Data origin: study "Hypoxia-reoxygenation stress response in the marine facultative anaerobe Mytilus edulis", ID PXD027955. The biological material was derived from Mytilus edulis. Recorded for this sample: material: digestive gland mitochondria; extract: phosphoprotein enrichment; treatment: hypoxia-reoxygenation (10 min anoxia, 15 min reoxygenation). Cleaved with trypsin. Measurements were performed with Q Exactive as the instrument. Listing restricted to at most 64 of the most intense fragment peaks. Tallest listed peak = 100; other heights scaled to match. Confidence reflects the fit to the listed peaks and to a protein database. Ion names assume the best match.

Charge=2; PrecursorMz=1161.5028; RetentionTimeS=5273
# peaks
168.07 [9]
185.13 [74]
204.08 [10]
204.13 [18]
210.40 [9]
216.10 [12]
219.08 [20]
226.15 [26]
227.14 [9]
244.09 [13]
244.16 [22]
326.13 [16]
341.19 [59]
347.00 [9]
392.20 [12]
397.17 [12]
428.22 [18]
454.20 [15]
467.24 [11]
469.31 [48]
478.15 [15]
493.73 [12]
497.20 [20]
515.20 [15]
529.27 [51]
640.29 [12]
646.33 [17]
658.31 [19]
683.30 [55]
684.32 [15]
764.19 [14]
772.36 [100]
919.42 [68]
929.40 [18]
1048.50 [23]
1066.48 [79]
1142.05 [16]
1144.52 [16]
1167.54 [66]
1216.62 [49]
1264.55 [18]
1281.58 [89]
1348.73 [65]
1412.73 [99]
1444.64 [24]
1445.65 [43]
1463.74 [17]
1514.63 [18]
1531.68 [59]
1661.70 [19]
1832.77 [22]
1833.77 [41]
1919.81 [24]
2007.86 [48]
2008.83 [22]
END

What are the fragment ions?
204.13: y2
341.19: y3
428.22: y4
529.27: y5
658.31: y6
772.36: y7
919.42: y8
1066.48: y9
1167.54: y10
1281.58: y11
1444.64: y12
1531.68: y13
1832.77: y16
1919.81: y17
185.13: b2
1264.55: y11-NH3
1514.63: y13-NH3
216.10: internal-NT
219.08: internal-MS
244.09: internal-NE
1833.77: y16 isotope

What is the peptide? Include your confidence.
AIMSSGDESYNTFFNETSHGK 99%

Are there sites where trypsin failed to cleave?
Zero.